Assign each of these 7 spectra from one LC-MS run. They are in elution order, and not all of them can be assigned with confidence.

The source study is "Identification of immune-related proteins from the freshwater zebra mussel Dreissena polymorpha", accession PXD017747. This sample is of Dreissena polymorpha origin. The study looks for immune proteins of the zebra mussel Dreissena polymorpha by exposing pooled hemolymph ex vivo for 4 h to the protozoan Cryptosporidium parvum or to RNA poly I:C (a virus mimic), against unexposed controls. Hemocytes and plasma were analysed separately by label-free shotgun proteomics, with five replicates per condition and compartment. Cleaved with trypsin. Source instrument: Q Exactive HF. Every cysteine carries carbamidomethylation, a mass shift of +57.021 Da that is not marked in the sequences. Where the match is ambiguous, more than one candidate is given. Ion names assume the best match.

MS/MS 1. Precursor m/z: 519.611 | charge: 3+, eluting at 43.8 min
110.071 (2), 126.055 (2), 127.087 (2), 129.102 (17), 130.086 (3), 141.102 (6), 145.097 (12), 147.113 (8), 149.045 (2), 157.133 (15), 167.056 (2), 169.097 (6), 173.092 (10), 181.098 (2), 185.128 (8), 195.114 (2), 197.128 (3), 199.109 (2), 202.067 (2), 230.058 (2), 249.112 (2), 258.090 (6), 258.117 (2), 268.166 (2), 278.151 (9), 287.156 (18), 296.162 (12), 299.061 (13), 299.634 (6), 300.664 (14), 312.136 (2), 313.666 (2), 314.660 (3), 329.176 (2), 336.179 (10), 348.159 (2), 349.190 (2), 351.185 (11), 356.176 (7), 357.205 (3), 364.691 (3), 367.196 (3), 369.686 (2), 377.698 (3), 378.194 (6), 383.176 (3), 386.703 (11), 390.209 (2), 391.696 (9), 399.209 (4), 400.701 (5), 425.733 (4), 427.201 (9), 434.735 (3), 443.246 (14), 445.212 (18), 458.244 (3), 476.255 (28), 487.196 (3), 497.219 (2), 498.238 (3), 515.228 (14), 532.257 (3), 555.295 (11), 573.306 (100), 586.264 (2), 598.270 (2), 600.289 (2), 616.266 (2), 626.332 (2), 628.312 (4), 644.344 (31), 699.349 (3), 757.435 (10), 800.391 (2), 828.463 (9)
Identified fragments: 129.102 is y1-H2O+, 130.086 is y1-NH3+, 141.102 is internal-AP-CO, 145.097 is internal-TA-CO, 147.113 is y1+, 157.133 is internal-AL-CO, 169.097 is internal-AP, 173.092 is internal-TA, 181.098 is y3-H2O++, 185.128 is internal-AL, 195.114 is internal-PP, 199.109 is internal-PT, 249.112 is b4-H2O++, 258.090 is b2-H2O+, 258.117 is b4++, 278.151 is y2+, 287.156 is y5++, 296.162 is internal-PPT, 313.666 is y6-H2O++, 314.660 is b5++, 356.176 is b6-H2O++, 367.196 is internal-APPT, 391.696 is b7-H2O++, 400.701 is b7++, 427.201 is internal-PPTM, 458.244 is y4-H2O+, 476.255 is y4+, 497.219 is b4-H2O+, 515.228 is b4+, 555.295 is y5-H2O+, 573.306 is y5+, 626.332 is y6-H2O+, 628.312 is b5+, 644.344 is y6+, 800.391 is b7+, 828.463 is y8+
Likeliest peptide: M(+15.99)QKE(-18.01)ITALAPPTMK
Match probability: 70%
Not ruled out: other (30%)

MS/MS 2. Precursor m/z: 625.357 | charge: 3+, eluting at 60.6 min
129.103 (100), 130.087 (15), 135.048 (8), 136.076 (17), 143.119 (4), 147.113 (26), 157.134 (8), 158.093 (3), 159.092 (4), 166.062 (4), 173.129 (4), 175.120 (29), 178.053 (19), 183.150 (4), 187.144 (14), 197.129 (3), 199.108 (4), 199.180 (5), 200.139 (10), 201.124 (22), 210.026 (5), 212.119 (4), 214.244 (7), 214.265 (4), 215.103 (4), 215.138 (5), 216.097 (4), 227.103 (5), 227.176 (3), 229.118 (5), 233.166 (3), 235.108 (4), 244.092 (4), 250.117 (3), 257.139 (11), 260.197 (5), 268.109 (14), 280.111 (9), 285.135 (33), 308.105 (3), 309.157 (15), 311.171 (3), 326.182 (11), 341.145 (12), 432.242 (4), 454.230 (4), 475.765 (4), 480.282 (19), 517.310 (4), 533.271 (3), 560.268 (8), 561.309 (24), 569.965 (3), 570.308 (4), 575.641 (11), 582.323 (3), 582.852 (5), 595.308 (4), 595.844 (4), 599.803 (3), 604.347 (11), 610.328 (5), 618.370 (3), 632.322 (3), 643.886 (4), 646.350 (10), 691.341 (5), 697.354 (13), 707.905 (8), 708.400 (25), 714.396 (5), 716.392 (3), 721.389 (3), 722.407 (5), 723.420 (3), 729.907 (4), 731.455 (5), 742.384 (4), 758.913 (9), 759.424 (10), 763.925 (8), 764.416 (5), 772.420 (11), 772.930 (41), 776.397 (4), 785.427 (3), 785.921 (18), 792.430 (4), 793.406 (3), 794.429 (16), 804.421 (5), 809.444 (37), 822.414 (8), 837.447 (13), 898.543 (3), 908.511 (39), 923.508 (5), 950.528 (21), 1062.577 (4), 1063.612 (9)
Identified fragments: 129.103 is y1-H2O+, 130.087 is y1-NH3+, 136.076 is imm Y, 147.113 is y1+, 201.124 is a2+, 229.118 is b2+, 260.197 is y2+, 475.765 is y8++, 480.282 is y4+, 697.354 is b6+, 722.407 is y6+, 758.913 is y13++, 792.430 is b7-H2O+, 793.406 is b7-NH3+, 837.447 is y7+, 923.508 is b8+, 950.528 is y8+, 1063.612 is y9+
Likeliest peptide: DLKPENLLLDNKGYIK as its M+1 isotope
Match probability: 99%
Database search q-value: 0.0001
Stretches of unproven order: D1-L2, P4-N6, N11-K12, G13-Y14

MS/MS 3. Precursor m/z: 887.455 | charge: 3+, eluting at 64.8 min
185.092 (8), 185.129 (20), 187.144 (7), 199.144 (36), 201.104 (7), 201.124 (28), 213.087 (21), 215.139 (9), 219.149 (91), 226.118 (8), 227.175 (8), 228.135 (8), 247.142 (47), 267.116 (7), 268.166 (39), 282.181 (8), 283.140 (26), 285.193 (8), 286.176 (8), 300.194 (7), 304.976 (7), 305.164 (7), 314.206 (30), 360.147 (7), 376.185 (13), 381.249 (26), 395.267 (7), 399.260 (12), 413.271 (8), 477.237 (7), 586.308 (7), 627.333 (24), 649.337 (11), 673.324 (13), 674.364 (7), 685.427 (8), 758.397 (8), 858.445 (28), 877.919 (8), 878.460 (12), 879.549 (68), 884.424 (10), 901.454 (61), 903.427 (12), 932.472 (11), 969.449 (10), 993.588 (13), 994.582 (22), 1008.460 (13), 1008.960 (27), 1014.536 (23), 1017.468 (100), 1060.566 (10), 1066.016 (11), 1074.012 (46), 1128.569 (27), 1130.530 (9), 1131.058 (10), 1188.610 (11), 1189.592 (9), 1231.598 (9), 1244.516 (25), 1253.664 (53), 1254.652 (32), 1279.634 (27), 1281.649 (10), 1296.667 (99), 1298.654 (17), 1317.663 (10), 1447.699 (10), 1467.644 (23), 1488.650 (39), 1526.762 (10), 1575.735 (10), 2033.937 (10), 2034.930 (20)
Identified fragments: 199.144 is b2+, 268.166 is b3-H2O+, 282.181 is internal-VSL-H2O, 286.176 is b3+, 300.194 is internal-VSL, 314.206 is internal-SLI, 381.249 is b4-H2O+, 399.260 is b4+, 586.308 is y9-NH3++, 903.427 is y14++, 932.472 is y7+, 1008.460 is y16-H2O++, 1008.960 is y16-NH3++, 1017.468 is y16++, 1060.566 is y8+, 1074.012 is y17++, 1188.610 is y9+, 1317.663 is y10+, 1575.735 is y12+, 2033.937 is y16+, 2034.930 is y16+ iso1
Likeliest peptide: VVSLILPMTEEEEQKEEEELKR as its M+2 isotope
Match probability: 99%
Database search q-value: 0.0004
Stretches of unproven order: P7-M8, T9-E10, E16-R22

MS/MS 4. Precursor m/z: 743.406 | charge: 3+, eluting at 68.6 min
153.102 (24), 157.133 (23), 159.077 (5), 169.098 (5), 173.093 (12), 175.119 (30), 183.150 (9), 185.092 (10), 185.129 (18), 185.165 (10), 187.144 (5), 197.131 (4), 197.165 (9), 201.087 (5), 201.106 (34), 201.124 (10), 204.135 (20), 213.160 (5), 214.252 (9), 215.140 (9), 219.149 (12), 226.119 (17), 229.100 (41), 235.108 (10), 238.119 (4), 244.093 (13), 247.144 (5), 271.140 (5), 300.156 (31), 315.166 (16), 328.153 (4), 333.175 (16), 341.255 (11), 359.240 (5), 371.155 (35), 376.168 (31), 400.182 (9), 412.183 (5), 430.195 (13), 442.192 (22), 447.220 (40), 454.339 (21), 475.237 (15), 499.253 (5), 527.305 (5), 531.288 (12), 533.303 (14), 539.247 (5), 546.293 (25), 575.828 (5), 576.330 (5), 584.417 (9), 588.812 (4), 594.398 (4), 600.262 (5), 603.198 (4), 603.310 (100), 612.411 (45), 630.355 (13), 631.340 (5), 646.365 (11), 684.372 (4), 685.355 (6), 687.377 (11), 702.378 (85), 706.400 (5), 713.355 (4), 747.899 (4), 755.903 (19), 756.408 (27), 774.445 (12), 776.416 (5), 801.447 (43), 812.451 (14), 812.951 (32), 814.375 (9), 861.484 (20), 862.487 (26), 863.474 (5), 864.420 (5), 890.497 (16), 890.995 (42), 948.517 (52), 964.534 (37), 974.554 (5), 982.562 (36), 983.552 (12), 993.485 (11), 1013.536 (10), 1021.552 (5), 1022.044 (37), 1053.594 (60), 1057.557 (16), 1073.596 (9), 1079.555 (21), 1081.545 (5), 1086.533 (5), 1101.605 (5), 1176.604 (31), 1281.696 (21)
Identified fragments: 157.133 is a2+, 175.119 is y1+, 185.129 is b2+, 300.156 is b3+, 447.220 is b4+, 533.303 is y5+, 603.310 is b6+, 687.377 is y13++, 755.903 is y14++, 756.408 is y14++ iso1, 774.445 is y8+, 812.451 is y15++, 812.951 is y15++ iso1, 861.484 is y9+, 862.487 is y9+ iso1, 890.497 is y17++, 890.995 is y17++ iso1, 974.554 is y10+, 1021.552 is y19++
Likeliest peptide: LADFGVLHRNELSGALSGLTR as its M+2 isotope
Match probability: 55%
Not ruled out: LADFGVLHRN(+0.98)ELSGALSGLTR as its M+1 isotope (40%)
A deamidated peptide is hard to tell from a heavier isotope of the unmodified one.

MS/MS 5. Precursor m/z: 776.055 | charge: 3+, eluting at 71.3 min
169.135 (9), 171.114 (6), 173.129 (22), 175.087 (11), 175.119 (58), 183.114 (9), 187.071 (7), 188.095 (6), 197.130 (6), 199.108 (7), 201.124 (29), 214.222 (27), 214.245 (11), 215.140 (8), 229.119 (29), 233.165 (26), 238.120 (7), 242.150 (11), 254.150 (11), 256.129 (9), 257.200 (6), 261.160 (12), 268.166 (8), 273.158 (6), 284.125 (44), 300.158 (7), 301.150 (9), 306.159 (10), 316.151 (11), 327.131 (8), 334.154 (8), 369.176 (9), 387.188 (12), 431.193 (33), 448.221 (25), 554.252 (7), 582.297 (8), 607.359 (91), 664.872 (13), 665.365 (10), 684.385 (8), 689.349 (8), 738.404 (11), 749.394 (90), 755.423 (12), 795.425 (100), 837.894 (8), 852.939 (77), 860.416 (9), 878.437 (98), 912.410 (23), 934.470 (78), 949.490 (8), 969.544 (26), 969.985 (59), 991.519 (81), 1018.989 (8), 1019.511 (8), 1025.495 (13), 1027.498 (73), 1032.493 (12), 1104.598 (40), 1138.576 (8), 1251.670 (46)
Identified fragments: 173.129 is internal-SI-CO, 175.119 is y1+, 183.114 is internal-SI-H2O, 187.071 is internal-DA, 197.130 is internal-IT-H2O, 201.124 is internal-SI, 215.140 is internal-IT, 229.119 is internal-ID, 254.150 is b3-H2O+, 300.158 is internal-IDA, 316.151 is internal-SID, 369.176 is b4-H2O+, 387.188 is b4+, 607.359 is y10++, 664.872 is y11++, 684.385 is y5-NH3+, 738.404 is y12++, 755.423 is y6-NH3+, 795.425 is y13++, 852.939 is y14++, 934.470 is y15++, 969.544 is y8-NH3+, 969.985 is y16++, 1018.989 is y17-NH3++, 1027.498 is y17++
Likeliest peptide: ASIDAYDNFDNITLAQRLER as its M+1 isotope
Match probability: 90%
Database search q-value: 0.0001
Stretches of unproven order: A1-I3, N11-E19

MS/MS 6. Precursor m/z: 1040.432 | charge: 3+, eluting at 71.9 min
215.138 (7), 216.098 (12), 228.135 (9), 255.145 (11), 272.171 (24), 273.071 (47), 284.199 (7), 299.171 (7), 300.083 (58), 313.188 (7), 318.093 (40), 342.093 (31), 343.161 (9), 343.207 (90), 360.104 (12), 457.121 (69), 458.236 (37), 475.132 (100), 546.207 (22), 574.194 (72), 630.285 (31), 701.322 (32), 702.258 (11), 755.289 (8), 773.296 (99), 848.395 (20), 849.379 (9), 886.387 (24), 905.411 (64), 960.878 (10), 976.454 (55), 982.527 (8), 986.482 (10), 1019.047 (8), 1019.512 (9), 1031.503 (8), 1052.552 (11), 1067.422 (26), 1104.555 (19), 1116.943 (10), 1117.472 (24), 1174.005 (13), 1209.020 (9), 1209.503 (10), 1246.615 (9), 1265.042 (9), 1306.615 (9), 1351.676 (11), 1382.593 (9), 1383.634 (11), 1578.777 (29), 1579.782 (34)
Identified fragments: 255.145 is y2-NH3+, 272.171 is y2+, 284.199 is internal-ALV, 300.083 is internal-DDS-H2O, 318.093 is internal-DDS, 343.207 is y3+, 458.236 is y4+, 630.285 is y6+, 701.322 is y7+, 848.395 is y8+, 905.411 is y9+, 976.454 is y10+, 1104.555 is y11+, 1209.503 is b23++
Likeliest peptide: M(+15.99)CDDSDVAALVVDN(+0.98)GSGMCKAGFAGDDAPR as its M+1 isotope
Match probability: 85%
Not ruled out: other (15%)
Stretches of unproven order: M1-C19, G25-D26, P29-R30

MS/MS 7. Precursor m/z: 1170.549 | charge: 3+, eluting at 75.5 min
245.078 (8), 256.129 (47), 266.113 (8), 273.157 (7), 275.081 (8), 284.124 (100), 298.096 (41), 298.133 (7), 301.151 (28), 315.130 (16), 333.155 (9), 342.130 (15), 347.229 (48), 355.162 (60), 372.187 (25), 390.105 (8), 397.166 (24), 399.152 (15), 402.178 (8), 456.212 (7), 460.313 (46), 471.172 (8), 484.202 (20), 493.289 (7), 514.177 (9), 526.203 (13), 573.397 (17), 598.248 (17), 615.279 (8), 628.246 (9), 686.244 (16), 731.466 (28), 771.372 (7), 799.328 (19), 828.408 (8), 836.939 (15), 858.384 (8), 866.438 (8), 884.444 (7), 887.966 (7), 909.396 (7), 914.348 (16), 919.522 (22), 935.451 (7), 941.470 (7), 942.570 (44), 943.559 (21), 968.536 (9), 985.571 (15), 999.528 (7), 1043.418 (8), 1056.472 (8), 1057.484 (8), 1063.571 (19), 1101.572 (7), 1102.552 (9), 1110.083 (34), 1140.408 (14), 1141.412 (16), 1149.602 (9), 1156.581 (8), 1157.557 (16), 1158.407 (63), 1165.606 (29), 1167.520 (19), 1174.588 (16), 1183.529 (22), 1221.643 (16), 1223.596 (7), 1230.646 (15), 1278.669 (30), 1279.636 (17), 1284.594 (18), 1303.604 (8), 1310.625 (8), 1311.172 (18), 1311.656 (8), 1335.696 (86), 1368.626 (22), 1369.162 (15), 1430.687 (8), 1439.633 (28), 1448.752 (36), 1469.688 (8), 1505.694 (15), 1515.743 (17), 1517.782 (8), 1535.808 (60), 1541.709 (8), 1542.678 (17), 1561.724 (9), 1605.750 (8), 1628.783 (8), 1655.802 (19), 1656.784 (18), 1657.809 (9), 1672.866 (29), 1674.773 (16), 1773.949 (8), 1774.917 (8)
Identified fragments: 273.157 is a2+, 275.081 is internal-NC, 284.124 is b2-NH3+, 301.151 is b2+, 315.130 is internal-AEN, 333.155 is internal-QGF, 347.229 is y3+, 355.162 is b3-NH3+, 372.187 is b3+, 390.105 is internal-NCD, 402.178 is internal-CLQ, 460.313 is y4+, 484.202 is b4-NH3+, 573.397 is y5+, 598.248 is b5-NH3+, 615.279 is b5+, 731.466 is y7+, 836.939 is y18++, 919.522 is y9+, 999.528 is y21-NH3++, 1063.571 is y11+, 1101.572 is y23-NH3++, 1110.083 is y23++, 1165.606 is y24-NH3++, 1221.643 is y13+, 1230.646 is y25++, 1278.669 is y14+, 1335.696 is y15+, 1517.782 is y17-H2O+, 1535.808 is y17+, 1672.866 is y18+
Likeliest peptide: K(+43.01)EAENCDCLQGFQLTHSLGGGTGSGMGTLLISK
Match probability: 90%
Stretches of unproven order: K1-E2, E4-N5, C6-C8, L9-Q10, G11-T15, S17-L18, G21-T22, G23-S24, G25-M26, G27-T28, I31-K33